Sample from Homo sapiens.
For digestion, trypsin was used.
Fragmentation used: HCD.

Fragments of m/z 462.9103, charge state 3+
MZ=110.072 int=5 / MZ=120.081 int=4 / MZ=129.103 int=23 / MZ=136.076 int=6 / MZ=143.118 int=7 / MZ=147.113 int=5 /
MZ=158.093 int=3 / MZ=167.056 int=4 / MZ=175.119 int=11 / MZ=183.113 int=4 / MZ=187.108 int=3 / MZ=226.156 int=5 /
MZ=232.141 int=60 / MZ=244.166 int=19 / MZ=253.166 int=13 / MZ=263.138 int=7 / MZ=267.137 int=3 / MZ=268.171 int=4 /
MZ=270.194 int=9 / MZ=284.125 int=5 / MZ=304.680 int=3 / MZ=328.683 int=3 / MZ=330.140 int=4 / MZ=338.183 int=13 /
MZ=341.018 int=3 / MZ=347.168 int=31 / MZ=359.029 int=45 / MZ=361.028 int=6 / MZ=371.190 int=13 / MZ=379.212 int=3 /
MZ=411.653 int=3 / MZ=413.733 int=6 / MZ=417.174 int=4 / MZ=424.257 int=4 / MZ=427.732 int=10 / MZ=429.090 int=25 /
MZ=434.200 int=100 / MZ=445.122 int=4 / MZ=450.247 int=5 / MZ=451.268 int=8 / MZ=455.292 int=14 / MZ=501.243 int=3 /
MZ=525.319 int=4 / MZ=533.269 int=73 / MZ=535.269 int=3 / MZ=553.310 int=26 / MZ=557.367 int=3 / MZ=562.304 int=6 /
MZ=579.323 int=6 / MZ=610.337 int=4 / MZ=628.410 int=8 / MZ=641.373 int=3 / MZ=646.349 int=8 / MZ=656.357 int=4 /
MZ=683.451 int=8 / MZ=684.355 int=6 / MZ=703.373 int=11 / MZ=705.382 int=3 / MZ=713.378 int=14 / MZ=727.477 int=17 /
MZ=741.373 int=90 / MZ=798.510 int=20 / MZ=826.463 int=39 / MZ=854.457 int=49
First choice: LRPGEMGIVSN(deam)GR [99%]
Modified residues: deamidation on N11
Molecular formula: C57H99N19O19S
Theoretical neutral mass: 1385.7085 Da
Error: +0.4 ppm
Bonds covered: 9 of 12
Source protein: UDP-glucose:glycoprotein glucosyltransferase 2 (UGGT2, Q9NYU1)
Taxon: Homo sapiens
Precursor neutral mass: 1385.709 Da
Residues the ladder does not order: L1-R2, P3-E5
Identified fragments:
MZ=110.072 int=5 id=none / MZ=120.081 int=4 id=none / MZ=129.103 int=23 id=none / MZ=136.076 int=6 id=none / MZ=143.118 int=7 id=none / MZ=147.113 int=5 id=none /
MZ=158.093 int=3 id=y1-NH3 / MZ=167.056 int=4 id=none / MZ=175.119 int=11 id=y1 / MZ=183.113 int=4 id=none / MZ=187.108 int=3 id=int. VS / MZ=226.156 int=5 id=none /
MZ=232.141 int=60 id=y2 / MZ=244.166 int=19 id=none / MZ=253.166 int=13 id=b2-NH3 / MZ=263.138 int=7 id=none / MZ=267.137 int=3 id=y5 2+ / MZ=268.171 int=4 id=none /
MZ=270.194 int=9 id=b2 / MZ=284.125 int=5 id=int. PGE / MZ=304.680 int=3 id=none / MZ=328.683 int=3 id=none / MZ=330.140 int=4 id=y3-NH3 / MZ=338.183 int=13 id=none /
MZ=341.018 int=3 id=none / MZ=347.168 int=31 id=y3 / MZ=359.029 int=45 id=none / MZ=361.028 int=6 id=none / MZ=371.190 int=13 id=b7 2+ / MZ=379.212 int=3 id=none /
MZ=411.653 int=3 id=none / MZ=413.733 int=6 id=none / MZ=417.174 int=4 id=y4-NH3 / MZ=424.257 int=4 id=none / MZ=427.732 int=10 id=b8 2+ / MZ=429.090 int=25 id=none /
MZ=434.200 int=100 id=y4 / MZ=445.122 int=4 id=none / MZ=450.247 int=5 id=none / MZ=451.268 int=8 id=none / MZ=455.292 int=14 id=none / MZ=501.243 int=3 id=none /
MZ=525.319 int=4 id=a5 / MZ=533.269 int=73 id=y5 / MZ=535.269 int=3 id=none / MZ=553.310 int=26 id=b5 / MZ=557.367 int=3 id=none / MZ=562.304 int=6 id=none /
MZ=579.323 int=6 id=none / MZ=610.337 int=4 id=none / MZ=628.410 int=8 id=none / MZ=641.373 int=3 id=none / MZ=646.349 int=8 id=y6 / MZ=656.357 int=4 id=a6 /
MZ=683.451 int=8 id=none / MZ=684.355 int=6 id=b6 / MZ=703.373 int=11 id=y7 / MZ=705.382 int=3 id=none / MZ=713.378 int=14 id=a7 / MZ=727.477 int=17 id=none /
MZ=741.373 int=90 id=b7 / MZ=798.510 int=20 id=none / MZ=826.463 int=39 id=a8 / MZ=854.457 int=49 id=b8